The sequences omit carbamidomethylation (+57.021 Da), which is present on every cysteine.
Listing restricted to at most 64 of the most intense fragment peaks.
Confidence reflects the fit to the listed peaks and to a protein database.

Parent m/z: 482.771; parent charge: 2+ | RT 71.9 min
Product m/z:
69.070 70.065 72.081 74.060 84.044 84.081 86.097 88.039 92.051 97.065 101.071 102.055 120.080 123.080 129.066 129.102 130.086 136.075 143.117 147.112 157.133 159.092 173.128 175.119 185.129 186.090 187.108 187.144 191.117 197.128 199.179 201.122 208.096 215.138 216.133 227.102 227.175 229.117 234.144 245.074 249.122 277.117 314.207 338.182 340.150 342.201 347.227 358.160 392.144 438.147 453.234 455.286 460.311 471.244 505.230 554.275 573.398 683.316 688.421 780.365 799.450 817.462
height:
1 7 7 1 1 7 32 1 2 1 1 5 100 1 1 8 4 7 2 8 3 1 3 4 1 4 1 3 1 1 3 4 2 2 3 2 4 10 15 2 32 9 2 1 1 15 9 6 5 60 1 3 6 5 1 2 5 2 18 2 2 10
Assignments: 147.112 y1+ +K, 234.144 y2+ +S, 347.227 y3+ +I, 460.311 y4+ +I, 573.398 y5+ +L, 688.421 y6+ +D, 817.462 y7+ +E, 277.117 b2+ +FE, 392.144 b3+ +D, 505.230 b4+ +L, 129.102 y1-H2O+, 130.086 y1-NH3+, 216.133 y2-H2O+, 799.450 y7-H2O+, 249.122 a2+, 173.128 int. IS-CO, 199.179 int. LI-CO, 201.122 int. IS, 227.175 int. LI, 229.117 int. DL, 245.074 int. ED, 314.207 int. IIS, 340.150 int. EDL-H2O, 342.201 int. DLI, 358.160 int. EDL, 455.286 int. DLII, 471.244 int. EDLI, 84.044 imm E-H2O, 84.081 imm K-NH3, 86.097 imm L/I, 88.039 imm D, 102.055 imm E, 120.080 imm F
Assignment: FEDLIISK
Chance of being right: 99%
Modifications: none
Matched intensity: 73%
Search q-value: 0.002

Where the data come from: Sample details: organism: bacterioplankton community (unclassified bacteria); material: seawater, 0.2-3 µm filter fraction (free-living bacteria); setting: coastal North Sea, 1 m depth, spring phytoplankton bloom; time: sampling day 7; time of day: 9 pm (late); fraction: gel slice 19. Protein digestion was performed with trypsin. Fragmentation by HCD; spectra measured on Q Exactive.